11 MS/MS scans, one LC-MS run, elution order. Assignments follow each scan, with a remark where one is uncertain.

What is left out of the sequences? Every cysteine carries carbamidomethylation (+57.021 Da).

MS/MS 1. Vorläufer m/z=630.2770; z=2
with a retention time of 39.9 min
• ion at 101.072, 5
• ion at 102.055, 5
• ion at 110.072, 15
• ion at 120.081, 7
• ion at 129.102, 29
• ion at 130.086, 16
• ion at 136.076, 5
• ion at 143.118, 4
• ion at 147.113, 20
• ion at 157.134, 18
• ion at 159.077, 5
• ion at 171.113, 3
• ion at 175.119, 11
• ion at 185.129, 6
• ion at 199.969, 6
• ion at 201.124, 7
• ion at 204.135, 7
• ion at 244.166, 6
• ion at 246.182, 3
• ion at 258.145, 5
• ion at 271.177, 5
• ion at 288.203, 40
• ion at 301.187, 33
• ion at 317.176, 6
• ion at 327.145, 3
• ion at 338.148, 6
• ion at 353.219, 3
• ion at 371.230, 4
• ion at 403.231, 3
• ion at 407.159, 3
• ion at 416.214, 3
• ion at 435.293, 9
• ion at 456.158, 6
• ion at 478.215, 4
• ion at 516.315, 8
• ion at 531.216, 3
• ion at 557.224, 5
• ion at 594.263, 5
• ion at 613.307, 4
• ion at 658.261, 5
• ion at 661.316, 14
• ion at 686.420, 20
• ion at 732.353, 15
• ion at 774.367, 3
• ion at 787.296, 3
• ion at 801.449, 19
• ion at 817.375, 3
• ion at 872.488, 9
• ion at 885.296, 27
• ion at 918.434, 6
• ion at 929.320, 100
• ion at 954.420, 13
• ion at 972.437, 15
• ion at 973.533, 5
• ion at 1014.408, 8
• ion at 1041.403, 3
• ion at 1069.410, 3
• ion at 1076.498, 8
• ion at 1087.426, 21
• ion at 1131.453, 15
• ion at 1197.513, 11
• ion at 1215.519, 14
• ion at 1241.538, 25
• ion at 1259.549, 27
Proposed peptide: TGEPVYEDIAK and a calcium ion in place of two protons (+37.947 Da), position not fixed by the fragments, probability 40%
Ion assignments: E immonium = 102.055, y1-H2O = 129.102, y1-NH3 = 130.086, Y immonium = 136.076, y1 = 147.113, b2 = 159.077, y2-NH3 = 201.124, y8-NH3^2 = 478.215, b8 = 929.320, y8-H2O = 954.420, y8 = 972.437, parent = 1259.549

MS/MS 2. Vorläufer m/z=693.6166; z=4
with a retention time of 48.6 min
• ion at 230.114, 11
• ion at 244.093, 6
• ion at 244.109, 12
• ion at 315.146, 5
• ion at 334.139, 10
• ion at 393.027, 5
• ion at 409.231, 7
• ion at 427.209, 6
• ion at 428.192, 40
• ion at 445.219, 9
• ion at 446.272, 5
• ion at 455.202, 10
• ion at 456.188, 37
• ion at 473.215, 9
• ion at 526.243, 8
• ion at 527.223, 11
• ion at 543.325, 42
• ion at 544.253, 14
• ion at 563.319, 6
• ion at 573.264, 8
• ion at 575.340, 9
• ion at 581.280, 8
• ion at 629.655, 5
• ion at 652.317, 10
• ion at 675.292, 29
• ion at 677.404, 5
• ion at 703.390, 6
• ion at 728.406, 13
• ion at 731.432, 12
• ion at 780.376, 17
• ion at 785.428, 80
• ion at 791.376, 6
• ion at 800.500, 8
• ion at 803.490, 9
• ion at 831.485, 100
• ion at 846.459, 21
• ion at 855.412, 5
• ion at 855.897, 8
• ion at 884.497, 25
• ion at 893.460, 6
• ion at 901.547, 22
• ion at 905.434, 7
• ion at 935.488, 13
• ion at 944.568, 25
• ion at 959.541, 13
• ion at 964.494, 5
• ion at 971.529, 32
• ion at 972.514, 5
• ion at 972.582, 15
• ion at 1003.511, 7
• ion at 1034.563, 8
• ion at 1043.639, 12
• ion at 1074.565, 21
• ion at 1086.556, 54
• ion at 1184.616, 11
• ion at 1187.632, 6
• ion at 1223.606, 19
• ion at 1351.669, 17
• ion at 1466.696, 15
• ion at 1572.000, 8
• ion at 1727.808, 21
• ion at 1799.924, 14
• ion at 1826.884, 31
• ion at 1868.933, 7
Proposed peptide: KPQNILHIVFNN[Deamidated]GAHDSVGGQPTVAR selected as M+1, probability 85%
Theoretical neutral mass: 2769.4311 Da
Ion assignments: internal N[Deamidated]GA = 244.093, y4 = 446.272, y5 = 543.325, b17^3 = 629.655, b6-NH3 = 677.404, internal PQNILH = 703.390, y7 = 728.406, y8 = 785.428, a7 = 803.490, b7 = 831.485, y17-H2O^2 = 855.412, y17-NH3^2 = 855.897, y9 = 884.497, y18-NH3^2 = 905.434, b8 = 944.568, y10 = 971.529, b9 = 1043.639, y11 = 1086.556, y12 = 1223.606, y14 = 1351.669, y15 = 1466.696, y17 = 1727.808, b16 = 1799.924, y18 = 1826.884, b17-H2O = 1868.933

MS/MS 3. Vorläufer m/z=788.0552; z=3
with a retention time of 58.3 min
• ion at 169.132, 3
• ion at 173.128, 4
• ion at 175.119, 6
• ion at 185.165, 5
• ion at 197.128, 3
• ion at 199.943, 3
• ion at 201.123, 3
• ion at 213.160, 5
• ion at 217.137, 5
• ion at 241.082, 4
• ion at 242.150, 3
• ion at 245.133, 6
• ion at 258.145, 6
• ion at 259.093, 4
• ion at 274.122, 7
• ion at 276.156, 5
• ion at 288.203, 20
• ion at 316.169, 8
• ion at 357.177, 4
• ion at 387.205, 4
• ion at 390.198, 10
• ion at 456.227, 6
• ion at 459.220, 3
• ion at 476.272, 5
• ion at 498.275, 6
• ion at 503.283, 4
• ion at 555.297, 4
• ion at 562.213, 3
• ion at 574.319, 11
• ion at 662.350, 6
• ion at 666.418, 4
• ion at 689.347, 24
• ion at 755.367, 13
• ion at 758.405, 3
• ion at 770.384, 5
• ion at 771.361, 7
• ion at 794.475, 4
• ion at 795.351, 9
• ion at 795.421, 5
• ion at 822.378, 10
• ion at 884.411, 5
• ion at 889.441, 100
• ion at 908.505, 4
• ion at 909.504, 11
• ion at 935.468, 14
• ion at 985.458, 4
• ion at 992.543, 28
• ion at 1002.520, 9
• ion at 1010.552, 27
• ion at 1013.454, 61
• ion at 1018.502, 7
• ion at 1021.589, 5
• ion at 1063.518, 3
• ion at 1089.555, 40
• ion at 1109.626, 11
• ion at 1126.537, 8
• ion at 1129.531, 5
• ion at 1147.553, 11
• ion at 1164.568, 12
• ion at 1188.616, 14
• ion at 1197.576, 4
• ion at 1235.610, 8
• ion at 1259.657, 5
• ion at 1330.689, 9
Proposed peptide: LGRDPTDEEIATQLCWTVEK selected as M+1, probability 99%
Theoretical neutral mass: 2360.1318 Da
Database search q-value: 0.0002
Ion assignments: y2-H2O = 258.145, y2 = 276.156, internal WTV = 387.205, y4 = 476.272, y5 = 662.350, b7 = 755.367, b14^2 = 770.384, y6 = 822.378, b8 = 884.411, y7 = 935.468, b17-NH3^2 = 985.458, b9 = 1013.454, y8 = 1063.518, b10 = 1126.537, y9-NH3 = 1147.553, y9 = 1164.568, b11 = 1197.576, y10 = 1235.610, y11-H2O = 1330.689

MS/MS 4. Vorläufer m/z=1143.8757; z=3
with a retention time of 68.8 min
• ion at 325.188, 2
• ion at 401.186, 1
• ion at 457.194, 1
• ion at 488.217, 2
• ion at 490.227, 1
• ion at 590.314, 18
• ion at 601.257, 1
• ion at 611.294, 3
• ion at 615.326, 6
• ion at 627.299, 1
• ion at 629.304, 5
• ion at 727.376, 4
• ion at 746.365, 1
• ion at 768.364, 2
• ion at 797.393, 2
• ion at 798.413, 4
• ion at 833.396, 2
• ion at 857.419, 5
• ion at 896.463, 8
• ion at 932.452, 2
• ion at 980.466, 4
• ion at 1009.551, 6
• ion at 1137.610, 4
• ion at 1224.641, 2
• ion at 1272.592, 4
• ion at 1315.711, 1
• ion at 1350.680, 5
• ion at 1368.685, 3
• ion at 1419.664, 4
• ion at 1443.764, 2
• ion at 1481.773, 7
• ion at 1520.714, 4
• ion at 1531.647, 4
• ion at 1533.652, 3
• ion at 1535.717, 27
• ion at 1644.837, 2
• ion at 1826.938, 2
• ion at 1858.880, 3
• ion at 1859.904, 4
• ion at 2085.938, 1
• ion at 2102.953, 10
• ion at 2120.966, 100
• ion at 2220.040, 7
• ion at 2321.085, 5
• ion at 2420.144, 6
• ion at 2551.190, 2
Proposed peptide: WM[Oxidation]GGSAQTLSGVEFTPNIPTEEVFSMPHAYK selected as M+2, probability 55%
Ion assignments: y5 = 615.326, y6 = 746.365, y13^2 = 768.364, y7 = 833.396, y8 = 980.466, y13 = 1535.717, y16 = 1859.904, b21 = 2220.040

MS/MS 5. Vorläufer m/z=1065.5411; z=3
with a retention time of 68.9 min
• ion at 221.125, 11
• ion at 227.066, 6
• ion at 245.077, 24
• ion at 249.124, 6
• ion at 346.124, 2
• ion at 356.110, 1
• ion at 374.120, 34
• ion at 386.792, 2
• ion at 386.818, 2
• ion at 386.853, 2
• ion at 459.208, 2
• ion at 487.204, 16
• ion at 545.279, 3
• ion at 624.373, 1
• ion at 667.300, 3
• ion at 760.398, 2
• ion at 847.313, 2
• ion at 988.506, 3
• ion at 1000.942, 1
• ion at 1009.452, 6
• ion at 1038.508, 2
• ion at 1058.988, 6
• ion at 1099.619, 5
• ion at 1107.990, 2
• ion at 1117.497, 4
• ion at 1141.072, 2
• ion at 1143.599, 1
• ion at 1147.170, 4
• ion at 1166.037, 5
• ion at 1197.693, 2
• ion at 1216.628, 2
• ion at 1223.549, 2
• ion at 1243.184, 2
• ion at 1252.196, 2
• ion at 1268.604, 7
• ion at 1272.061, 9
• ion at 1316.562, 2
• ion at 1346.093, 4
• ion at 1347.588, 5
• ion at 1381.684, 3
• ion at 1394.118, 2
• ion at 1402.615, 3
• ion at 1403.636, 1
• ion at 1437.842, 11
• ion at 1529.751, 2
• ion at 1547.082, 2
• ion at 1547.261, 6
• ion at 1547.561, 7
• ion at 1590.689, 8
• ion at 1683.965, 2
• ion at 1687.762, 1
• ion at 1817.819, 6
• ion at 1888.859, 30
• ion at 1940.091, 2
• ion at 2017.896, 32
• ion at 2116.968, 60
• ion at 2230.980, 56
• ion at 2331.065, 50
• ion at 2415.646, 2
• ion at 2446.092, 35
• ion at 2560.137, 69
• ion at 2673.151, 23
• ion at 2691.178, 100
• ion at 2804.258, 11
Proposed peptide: TFYSDAVKPLLGDKEFLTEEEFNTIASK selected as M+2, probability 60%
Ion assignments: a2 = 221.125, b2 = 249.124, y9 = 1038.508, y20^2 = 1141.072, y11 = 1268.604, y12 = 1381.684

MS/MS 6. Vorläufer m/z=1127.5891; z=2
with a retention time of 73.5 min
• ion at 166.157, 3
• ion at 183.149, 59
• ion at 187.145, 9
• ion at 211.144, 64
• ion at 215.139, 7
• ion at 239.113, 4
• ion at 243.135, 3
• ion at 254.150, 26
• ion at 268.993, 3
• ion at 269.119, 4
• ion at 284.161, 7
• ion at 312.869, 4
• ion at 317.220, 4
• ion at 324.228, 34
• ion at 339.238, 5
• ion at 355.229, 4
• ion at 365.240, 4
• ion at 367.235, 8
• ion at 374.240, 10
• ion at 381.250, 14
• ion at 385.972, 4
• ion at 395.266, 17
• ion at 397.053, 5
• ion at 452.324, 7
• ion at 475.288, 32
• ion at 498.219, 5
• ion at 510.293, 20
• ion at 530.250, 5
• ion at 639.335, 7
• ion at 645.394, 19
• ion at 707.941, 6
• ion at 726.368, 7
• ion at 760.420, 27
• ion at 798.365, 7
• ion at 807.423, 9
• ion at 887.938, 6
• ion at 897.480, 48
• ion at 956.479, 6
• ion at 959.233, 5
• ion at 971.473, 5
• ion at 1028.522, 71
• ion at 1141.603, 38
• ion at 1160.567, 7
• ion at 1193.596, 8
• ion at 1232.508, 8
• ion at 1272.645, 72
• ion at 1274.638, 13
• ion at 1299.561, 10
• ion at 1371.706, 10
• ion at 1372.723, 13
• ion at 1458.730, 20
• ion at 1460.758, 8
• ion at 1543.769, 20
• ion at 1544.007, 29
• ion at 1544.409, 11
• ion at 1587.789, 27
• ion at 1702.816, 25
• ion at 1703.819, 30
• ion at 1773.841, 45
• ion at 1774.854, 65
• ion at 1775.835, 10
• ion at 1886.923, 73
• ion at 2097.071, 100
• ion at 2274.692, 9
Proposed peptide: GVPILADESVMLMHDAVTGGLK selected as M+1, probability 99%
Theoretical neutral mass: 2252.1545 Da
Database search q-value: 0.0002
Ion assignments: internal PI-CO = 183.149, internal PI = 211.144, b3 = 254.150, y3 = 317.220, internal PIL = 324.228, a4 = 339.238, b4 = 367.235, y4 = 374.240, internal PILA = 395.266, y5 = 475.288, internal PILAD = 510.293, internal PILADE = 639.335, y7 = 645.394, y8 = 760.420, y9 = 897.480, y10 = 1028.522, y11 = 1141.603, y12 = 1272.645, y13 = 1371.706, y15 = 1587.789, y16 = 1702.816, y16 M+1 = 1703.819, y17 = 1773.841, y17 M+1 = 1774.854, y18 = 1886.923, y20 = 2097.071

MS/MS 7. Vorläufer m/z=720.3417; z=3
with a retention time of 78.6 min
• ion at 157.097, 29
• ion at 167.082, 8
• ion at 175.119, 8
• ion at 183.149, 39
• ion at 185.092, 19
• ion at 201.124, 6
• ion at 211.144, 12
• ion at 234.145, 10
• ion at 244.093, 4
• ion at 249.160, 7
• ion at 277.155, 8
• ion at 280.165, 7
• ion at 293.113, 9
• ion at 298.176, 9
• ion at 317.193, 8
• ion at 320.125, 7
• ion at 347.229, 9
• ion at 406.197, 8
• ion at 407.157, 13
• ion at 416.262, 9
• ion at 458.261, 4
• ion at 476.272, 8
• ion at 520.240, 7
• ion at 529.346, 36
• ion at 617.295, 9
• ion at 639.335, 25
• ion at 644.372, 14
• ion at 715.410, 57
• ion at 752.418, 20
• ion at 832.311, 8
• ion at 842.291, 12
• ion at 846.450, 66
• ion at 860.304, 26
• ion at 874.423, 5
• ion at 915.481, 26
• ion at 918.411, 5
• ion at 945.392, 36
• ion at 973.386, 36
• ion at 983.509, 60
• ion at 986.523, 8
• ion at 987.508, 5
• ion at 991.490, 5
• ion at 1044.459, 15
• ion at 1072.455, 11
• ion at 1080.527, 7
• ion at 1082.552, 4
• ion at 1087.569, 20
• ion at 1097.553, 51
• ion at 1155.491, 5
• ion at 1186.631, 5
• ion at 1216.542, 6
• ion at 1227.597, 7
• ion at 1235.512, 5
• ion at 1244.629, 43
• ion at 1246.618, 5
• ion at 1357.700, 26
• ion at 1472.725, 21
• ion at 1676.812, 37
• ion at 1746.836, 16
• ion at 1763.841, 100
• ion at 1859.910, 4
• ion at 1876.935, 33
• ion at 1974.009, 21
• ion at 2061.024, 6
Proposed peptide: AADQYDSSIVTAYLYELSK + a sodium ion in place of a proton (+21.982 Da) (site open), probability 90%
Ion assignments: y2 = 234.145, y3 = 347.229, y4-H2O = 458.261, y4 = 476.272, y5 = 639.335, y6 = 752.418, a8 = 832.311, b8-H2O = 842.291, b8 = 860.304, y7 = 915.481, a9 = 945.392, b9 = 973.386, y8 = 986.523, a10 = 1044.459, b10 = 1072.455, y9 = 1087.569, b11-H2O = 1155.491, y10 = 1186.631

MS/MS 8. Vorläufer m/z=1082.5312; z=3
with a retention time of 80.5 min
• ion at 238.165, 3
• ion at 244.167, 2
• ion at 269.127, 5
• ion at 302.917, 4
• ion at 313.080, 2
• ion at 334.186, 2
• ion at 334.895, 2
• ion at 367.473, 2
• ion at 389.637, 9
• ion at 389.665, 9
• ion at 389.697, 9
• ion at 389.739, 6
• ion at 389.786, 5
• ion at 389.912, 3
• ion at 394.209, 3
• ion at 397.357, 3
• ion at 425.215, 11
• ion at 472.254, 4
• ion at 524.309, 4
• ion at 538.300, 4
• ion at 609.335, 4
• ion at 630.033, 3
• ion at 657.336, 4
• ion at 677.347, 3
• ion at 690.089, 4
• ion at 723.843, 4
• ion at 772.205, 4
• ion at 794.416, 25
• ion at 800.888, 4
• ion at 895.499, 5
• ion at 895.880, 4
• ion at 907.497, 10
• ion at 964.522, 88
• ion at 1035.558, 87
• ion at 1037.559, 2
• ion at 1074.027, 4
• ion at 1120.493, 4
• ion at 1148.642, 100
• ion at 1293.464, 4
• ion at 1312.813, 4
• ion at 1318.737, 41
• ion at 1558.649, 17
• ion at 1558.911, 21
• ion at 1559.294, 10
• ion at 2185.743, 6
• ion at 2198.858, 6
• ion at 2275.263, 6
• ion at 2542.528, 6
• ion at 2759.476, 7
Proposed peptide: GLFTAGQTN[Deamidated]GTSGYEEAGGQGIIAGINAALYSR, probability 80%; alternatively GLFTAGQTNGTSGYEEAGGQGIIAGINAALYSR selected as M+1, probability 5%
Ion assignments (best match): y3 = 425.215, b5-H2O = 472.254, y4 = 538.300, y5 = 609.335, b7-H2O = 657.336, y7 = 794.416, y8 = 907.497, y9 = 964.522, y10 = 1035.558, y11 = 1148.642, y13 = 1318.737

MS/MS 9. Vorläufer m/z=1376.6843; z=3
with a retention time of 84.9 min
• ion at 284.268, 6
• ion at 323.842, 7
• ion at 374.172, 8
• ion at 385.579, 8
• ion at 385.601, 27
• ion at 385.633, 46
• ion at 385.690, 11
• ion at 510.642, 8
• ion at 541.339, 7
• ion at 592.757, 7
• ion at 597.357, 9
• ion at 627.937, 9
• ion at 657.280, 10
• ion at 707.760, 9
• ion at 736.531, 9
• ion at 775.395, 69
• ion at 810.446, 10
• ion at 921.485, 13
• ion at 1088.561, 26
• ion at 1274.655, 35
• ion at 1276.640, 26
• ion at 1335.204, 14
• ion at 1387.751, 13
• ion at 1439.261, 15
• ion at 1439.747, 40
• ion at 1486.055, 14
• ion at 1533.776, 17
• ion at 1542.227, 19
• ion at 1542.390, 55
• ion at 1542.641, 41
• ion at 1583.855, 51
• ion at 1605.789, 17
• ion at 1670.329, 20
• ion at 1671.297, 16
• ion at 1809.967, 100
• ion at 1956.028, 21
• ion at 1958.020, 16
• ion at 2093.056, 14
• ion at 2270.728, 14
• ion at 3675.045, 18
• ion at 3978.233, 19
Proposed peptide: TAQTGDTLGSEGMPILLESMHFPEPVISVAIEPSSLSER selected as M+2, probability 60%
Ion assignments: y3-NH3 = 374.172, b7-H2O = 657.280, y7 = 775.395, y10 = 1088.561, y12 = 1274.655, y13 = 1387.751, y26^2 = 1439.261, y15 = 1583.855, y17 = 1809.967

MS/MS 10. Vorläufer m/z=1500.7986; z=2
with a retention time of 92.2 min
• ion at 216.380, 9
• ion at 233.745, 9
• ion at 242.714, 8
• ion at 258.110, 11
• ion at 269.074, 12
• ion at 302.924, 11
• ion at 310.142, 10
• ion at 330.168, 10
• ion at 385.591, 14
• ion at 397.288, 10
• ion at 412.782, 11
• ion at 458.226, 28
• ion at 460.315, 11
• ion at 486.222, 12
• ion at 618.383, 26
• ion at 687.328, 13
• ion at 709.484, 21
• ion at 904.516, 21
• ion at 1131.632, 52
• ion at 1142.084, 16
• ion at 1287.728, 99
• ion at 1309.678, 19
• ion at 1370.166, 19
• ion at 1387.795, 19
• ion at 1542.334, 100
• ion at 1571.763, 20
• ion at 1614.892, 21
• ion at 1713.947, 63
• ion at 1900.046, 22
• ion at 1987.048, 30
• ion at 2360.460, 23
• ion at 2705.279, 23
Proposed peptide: LSEQLDEVVSSVVNNVGVNLNTASASLLK selected as M+1, probability 90%
Theoretical neutral mass: 2998.5823 Da
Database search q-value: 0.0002
Ion assignments: internal EQ = 258.110, b3 = 330.168, b4 = 458.226, y4 = 460.315, internal EQLD = 486.222, y6 = 618.383, y9 = 904.516, y11 = 1131.632, y13 = 1287.728, y16 = 1614.892, y17 = 1713.947, y19 = 1900.046, y20 = 1987.048

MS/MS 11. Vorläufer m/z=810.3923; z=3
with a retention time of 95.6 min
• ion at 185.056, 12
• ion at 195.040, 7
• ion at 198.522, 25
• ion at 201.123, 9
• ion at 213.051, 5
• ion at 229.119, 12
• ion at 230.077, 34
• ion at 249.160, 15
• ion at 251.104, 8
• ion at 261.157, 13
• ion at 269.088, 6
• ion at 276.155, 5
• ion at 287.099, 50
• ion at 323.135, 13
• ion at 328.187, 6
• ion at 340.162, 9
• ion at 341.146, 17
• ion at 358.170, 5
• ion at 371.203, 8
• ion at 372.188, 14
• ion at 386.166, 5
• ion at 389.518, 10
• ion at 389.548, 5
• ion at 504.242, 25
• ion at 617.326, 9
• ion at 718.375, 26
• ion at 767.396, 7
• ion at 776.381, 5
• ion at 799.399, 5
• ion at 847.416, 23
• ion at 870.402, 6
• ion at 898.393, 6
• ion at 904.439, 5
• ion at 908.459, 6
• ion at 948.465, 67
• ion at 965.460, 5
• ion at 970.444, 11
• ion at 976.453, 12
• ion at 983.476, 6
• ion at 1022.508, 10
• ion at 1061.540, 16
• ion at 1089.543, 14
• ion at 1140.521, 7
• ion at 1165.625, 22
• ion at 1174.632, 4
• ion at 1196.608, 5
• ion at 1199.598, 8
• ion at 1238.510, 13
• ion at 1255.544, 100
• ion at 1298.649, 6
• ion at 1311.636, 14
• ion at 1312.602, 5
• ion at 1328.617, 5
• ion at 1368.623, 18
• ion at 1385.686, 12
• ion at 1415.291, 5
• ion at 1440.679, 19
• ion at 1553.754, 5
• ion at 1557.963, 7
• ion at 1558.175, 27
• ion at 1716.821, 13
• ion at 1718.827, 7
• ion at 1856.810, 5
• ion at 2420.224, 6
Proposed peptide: DNGVEVVYLEDLITETLDQNK with a sodium ion in place of a proton (+21.982 Da); the site is not settled, probability 90%
Ion assignments: internal VE-CO = 201.123, b2-NH3 = 213.051, internal VE = 229.119, b2 = 230.077, y2 = 261.157, b3-H2O = 269.088, b3 = 287.099, internal VEV = 328.187, a4 = 358.170, y3-H2O = 371.203, y3-NH3 = 372.188, b4 = 386.166, y4 = 504.242, y5 = 617.326, y6 = 718.375, y7 = 847.416, y15^2 = 908.459, y8 = 948.465, y17^2 = 1022.508, y9 = 1061.540, y10 = 1174.632, b11-NH3 = 1238.510, b11 = 1255.544, y11 = 1311.636, b12 = 1368.623, y12 = 1440.679, y13 = 1553.754, y14 = 1716.821

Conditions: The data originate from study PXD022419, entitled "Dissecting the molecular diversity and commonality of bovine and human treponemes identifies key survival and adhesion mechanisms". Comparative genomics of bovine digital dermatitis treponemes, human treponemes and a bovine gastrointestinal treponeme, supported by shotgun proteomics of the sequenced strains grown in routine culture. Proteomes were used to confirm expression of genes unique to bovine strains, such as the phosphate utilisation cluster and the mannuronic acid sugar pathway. Proteins were cut into peptides with trypsin. The measurements were made on Q Exactive.